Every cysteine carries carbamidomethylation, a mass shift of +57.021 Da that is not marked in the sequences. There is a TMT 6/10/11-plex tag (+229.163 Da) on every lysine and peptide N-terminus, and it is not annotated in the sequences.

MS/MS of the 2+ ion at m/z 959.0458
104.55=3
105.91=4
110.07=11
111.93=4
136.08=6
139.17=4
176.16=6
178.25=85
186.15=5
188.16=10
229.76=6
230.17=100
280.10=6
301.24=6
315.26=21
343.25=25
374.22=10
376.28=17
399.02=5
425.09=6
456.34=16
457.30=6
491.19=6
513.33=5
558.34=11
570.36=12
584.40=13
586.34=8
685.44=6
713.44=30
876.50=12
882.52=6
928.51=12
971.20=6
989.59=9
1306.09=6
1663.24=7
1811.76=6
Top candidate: ILQEYITQEGHK 0.99
Modifications: only the fixed ones
Molecular formula: C81[13C]8H143N19[15N]2O25
Theoretical neutral mass: 1916.0773 Da
Cleavages seen: 9 of 11
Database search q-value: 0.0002
Protein's organism: Homo sapiens
Neutral mass: 1916.077 Da
Order taken from the database: T7-E9
Annotated peaks:
| m/z | ion |
|---|---|
| 376.28 | y1 |
| 513.33 | y2 |
| 570.36 | y3 |
| 928.51 | y6 |
| 343.25 | b1 |
| 456.34 | b2 |
| 584.40 | b3 |
| 713.44 | b4 |
| 876.50 | b5 |
| 989.59 | b6 |
| 315.26 | a1 |
| 685.44 | a4 |
| 110.07 | imm(H) |
| 136.08 | imm(Y) |
| 230.17 | intact tag |

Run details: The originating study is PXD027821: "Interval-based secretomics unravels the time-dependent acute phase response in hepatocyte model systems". The material is from Homo sapiens. Sample details: material: secretome (cell culture supernatant). Protease: trypsin. Mass spectrometer used: Q Exactive.